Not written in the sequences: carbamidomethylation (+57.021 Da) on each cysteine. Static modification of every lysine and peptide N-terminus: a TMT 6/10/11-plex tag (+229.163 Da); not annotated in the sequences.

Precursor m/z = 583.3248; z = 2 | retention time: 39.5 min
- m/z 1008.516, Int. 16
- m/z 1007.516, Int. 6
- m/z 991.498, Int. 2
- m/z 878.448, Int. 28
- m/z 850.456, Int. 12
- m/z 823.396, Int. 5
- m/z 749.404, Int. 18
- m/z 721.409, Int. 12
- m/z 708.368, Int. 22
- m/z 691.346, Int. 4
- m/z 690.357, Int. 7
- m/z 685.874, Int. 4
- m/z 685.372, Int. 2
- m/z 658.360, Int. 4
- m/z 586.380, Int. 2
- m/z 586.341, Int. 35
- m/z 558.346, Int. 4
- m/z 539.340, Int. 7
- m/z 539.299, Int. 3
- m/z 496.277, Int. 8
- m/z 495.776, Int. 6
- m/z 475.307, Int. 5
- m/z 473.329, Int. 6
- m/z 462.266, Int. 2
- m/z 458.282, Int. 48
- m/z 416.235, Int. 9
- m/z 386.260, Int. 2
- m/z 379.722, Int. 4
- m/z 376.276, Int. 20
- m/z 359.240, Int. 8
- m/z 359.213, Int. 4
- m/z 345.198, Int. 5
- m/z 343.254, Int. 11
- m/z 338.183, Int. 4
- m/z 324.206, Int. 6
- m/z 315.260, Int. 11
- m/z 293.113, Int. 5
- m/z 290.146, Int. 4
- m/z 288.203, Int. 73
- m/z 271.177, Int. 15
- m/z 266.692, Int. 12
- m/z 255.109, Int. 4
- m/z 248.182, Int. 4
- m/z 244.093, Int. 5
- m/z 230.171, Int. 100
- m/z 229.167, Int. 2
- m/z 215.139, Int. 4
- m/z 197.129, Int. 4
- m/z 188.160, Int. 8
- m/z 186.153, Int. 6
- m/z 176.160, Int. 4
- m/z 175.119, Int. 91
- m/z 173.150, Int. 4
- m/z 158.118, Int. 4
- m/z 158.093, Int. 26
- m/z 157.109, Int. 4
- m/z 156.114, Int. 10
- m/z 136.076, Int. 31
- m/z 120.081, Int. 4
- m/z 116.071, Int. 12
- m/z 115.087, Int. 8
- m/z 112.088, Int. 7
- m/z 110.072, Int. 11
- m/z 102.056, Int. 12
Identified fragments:
  102.056 immonium E
  112.088 immonium R-17
  136.076 immonium Y
  157.109 y1-18
  158.093 y1-17
  175.119 y1
  230.171 intact tag
  244.093 internal DQ
  271.177 y2-17
  288.203 y2
  293.113 internal YE
  315.260 a1
  343.254 b1
  458.282 b2
  558.346 a3
  586.341 b3
  690.357 y5-18
  691.346 y5-17
  708.368 y5
  721.409 a4
  749.404 b4
  823.396 y6
  850.456 a5
  878.448 b5
Likeliest peptide: IDQYELR - probable; LDQYEIR - unlikely
Mass alone cannot separate the I and L versions.
PTMs: only the fixed ones | Molecular formula: C49[13C]4H85N12[15N]O16 | Error: +0.7 ppm | Backbone bonds with an ion: 6 of 6 | Measured neutral mass: 1164.635 Da | Stretches of unproven order: none

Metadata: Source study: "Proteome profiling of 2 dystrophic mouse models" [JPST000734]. Sample species: Mus musculus. Sample conditions: strain: C57BL/6 background; material: tibialis anterior muscle; health: mixed: healthy and Duchenne muscular dystrophy models; time: 16 weeks of age; multiplexed genotypes: wild type, mdx, mdx52 (3 mice each); fraction: IEF fraction 34. The digestion used trypsin. Spectra were recorded on Q Exactive using HCD fragmentation.